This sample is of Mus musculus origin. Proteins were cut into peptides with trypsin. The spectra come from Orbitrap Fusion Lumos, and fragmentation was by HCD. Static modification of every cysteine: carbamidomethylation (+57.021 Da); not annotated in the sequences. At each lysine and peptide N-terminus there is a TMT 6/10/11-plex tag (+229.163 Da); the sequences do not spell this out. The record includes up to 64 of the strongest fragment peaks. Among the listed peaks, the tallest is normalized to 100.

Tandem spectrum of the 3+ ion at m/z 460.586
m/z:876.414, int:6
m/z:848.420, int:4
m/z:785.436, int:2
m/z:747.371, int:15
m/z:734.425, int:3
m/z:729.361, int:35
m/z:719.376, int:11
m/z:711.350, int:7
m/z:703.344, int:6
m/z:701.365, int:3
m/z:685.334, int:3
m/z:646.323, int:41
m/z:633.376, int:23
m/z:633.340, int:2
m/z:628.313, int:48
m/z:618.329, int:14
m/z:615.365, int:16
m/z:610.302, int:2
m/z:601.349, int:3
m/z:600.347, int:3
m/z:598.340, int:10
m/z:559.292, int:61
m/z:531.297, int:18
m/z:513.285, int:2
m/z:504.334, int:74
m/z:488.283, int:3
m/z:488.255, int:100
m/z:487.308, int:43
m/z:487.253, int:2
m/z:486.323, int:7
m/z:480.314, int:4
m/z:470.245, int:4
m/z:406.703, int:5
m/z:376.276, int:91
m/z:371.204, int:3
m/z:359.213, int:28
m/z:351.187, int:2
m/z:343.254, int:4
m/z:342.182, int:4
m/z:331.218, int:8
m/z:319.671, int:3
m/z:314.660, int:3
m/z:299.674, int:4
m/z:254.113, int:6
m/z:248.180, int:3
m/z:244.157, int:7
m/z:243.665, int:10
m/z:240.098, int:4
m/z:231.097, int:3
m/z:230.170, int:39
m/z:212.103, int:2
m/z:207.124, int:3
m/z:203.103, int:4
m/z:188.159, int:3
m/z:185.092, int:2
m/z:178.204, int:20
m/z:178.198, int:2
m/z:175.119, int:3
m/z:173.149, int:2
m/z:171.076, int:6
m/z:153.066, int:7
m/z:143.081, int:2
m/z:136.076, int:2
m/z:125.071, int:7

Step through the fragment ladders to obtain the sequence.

The 3+ precursor at m/z 460.586 corresponds to a neutral mass of 1378.736 Da.

y ladder (C-terminus first), start = water + proton (19.018):
y1 376.276: +357.258 = K(+229.16)
y2 504.334: +128.058 = Q
y3 633.376: +129.042 = E
y4 734.425: +101.049 = T
Final y -> MH+: 645.32 = a gap, not read here

With a proton (1.007) as the starting point, the b ladder from the N-terminus reads:
b1 359.213: +358.206 = E with the terminal +229.16
b2 488.255: +129.042 = E
b3 559.292: +71.037 = A
b4 646.323: +87.031 = S
b5 747.371: +101.048 = T
b6 876.414: +129.043 = E
The whole peptide (MH+ - H2O) lies 485.32 above the last b ion, matching tentatively K(+229.16) + Q, order unknown

The peptide in the match is EEASTEQK, at 1378.735 Da by calculation.

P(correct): 99%
Peak identities: {"203.103": "internal TE-28", "230.170": "intact tag", "231.097": "internal TE", "244.157": "y2-17^2", "331.218": "a1", "359.213": "b1", "376.276": "y1", "470.245": "b2-18", "486.323": "y2-18", "487.308": "y2-17", "488.255": "b2", "504.334": "y2", "531.297": "a3", "559.292": "b3", "615.365": "y3-18", "618.329": "a4", "628.313": "b4-18", "633.376": "y3", "646.323": "b4", "719.376": "a5", "729.361": "b5-18", "734.425": "y4", "747.371": "b5", "848.420": "a6", "876.414": "b6"}